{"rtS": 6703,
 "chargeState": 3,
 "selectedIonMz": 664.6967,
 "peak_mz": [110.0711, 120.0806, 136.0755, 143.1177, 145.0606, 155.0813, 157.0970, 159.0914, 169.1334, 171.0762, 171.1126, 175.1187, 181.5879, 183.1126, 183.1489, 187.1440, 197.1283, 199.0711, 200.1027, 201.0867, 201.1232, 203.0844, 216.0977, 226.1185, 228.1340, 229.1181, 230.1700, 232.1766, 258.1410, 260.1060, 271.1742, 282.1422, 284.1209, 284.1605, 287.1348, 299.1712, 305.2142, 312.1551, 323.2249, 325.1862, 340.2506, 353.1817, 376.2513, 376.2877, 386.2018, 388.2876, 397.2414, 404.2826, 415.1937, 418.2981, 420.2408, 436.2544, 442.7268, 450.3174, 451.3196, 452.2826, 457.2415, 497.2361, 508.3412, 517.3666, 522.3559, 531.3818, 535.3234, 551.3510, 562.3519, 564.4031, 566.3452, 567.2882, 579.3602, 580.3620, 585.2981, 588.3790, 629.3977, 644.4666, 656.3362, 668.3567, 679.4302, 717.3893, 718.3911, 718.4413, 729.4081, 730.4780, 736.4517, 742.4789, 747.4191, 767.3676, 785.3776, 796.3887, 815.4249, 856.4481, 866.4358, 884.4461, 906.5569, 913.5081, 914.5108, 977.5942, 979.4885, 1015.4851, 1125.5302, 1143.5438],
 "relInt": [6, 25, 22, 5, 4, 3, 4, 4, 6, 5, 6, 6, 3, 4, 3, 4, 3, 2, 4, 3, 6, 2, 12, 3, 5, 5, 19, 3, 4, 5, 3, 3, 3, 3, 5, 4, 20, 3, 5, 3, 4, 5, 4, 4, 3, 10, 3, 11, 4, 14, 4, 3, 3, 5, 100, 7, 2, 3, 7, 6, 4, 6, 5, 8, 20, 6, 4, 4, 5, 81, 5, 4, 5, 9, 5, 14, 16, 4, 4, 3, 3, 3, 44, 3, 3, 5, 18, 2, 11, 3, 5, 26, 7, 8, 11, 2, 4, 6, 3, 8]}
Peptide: SGAAQGLAEVMAGLGVEK(tmtpro) (prob. 99%)
Modifications: a TMTpro tag on K18; Elemental formula: C79[13C]7H147N21[15N]2O28S; Mass error: +0.0 ppm; Matched intensity: 55%; Backbone bonds with an ion: 15 of 17; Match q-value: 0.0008; Source protein: Stalled ribosome sensor GCN1 (Gcn1, E9PVA8); Protein positions: 1714-1731; Species: Mus musculus; Neutral mass: 1991.068 Da; Order taken from the database: S1-G2, G6-L7
Labelled peaks: 143.1177 [int GL-CO], 145.0606 [b(2)], 157.0970 [int GV], 171.1126 [int GL], 200.1027 [int AQ], 201.0867 [int AE], 201.1232 [int EV-CO], 203.0844 [int MA], 216.0977 [b(3)], 228.1340 [int GLG], 229.1181 [int EV], 260.1060 [int MAG], 287.1348 [b(4)], 299.1712 [int QGL], 305.2142 [whole tag], 415.1937 [b(5)], 451.3196 [y(1)], 562.3519 [y(2)-H2O], 567.2882 [b(7)-H2O], 580.3620 [y(2)], 585.2981 [b(7)], 656.3362 [b(8)], 679.4302 [y(3)], 718.4413 [y(4)-H2O], 736.4517 [y(4)], 767.3676 [b(9)-H2O], 785.3776 [b(9)], 856.4481 [a(10)], 866.4358 [b(10)-H2O], 884.4461 [b(10)], 906.5569 [y(6)], 977.5942 [y(7)], 1015.4851 [b(11)], 1125.5302 [b(13)-H2O], 1143.5438 [b(13)]

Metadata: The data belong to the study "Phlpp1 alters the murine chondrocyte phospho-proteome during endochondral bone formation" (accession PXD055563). The biological source of the sample is Mus musculus. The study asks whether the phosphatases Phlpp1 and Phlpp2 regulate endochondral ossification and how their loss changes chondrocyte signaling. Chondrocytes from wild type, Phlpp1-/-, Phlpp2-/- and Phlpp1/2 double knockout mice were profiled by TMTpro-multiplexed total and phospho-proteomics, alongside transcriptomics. Cell lysis in SDS/TEAB, S-trap trypsin digestion, TMTpro labelling, basic pH fractionation into 12 concatenated fractions; part analysed as total proteome, rest Fe-NTA phosphopeptide enriched; nanoLC C18 120 min gradient, Orbitrap Eclipse DDA. Experimental condition: material: chondrocytes; extract: total protein (unenriched); fraction: 04. Digestion of the proteins employed trypsin.